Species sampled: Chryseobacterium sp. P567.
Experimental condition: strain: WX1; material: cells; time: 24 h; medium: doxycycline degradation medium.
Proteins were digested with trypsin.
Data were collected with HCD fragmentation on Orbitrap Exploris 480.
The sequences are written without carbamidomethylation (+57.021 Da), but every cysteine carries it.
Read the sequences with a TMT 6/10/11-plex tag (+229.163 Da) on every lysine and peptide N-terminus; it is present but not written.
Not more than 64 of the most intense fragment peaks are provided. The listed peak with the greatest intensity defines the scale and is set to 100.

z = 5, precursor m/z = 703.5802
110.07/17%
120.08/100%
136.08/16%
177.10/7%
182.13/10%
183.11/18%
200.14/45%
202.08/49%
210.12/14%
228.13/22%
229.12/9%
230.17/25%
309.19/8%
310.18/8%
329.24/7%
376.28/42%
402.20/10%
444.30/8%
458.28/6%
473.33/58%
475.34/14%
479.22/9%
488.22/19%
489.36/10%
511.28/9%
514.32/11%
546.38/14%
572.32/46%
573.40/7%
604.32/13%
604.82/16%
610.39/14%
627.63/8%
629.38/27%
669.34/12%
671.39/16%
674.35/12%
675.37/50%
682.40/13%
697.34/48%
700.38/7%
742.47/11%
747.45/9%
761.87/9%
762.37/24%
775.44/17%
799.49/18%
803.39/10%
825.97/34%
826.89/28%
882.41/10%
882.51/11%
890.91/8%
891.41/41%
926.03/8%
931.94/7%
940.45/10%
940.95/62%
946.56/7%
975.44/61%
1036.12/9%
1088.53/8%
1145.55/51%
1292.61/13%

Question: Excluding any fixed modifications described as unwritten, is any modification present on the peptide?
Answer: Yes. Modification entry: oxidation on M11.

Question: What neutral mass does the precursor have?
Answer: The m/z less the proton mass (1.00728), all multiplied by 5, is 3512.865 Da.

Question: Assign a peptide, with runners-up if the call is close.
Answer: TLQGLGFNEVM[Oxidation]NNSLTSVKDETDAVK
Confidence: 99%
Not ruled out: -

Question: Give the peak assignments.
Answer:
- y1, 376.28
- y2, 475.34
- y3, 546.38
- y8^2, 682.40
- y10^2, 775.44
- y11^2, 825.97
- y12^2, 882.51
- y13^2, 926.03
- b2, 444.30
- b4, 629.38
- b5, 742.47
- b6, 799.49
- b7, 946.56
- internal GLG, 228.13
- imm(F), 120.08
- whole tag, 230.17

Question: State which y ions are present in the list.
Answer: y1, y2, y3, y8, y10, y11, y12 and y13.

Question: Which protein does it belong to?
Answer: Phenylalanine--tRNA ligase beta subunit (pheT, A0A411DMG8, Chryseobacterium indologenes), residues 517 to 542.